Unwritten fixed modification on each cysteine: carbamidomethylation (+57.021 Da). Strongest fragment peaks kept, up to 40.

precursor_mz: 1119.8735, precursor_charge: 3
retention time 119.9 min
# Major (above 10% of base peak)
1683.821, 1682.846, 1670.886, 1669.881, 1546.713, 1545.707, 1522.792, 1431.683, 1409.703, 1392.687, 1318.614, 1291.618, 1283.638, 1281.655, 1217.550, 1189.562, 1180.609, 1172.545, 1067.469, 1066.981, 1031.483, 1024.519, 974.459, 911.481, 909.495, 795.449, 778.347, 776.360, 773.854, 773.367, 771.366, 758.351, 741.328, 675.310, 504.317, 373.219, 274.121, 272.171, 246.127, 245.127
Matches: no reliable match
Precursor neutral mass: 3356.599 Da

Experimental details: Organism of origin: Mus musculus. Experimental condition: genotype: wild type. Digestion: trypsin. Mass spectrometer: Q Exactive Plus. Fragmentation method: HCD.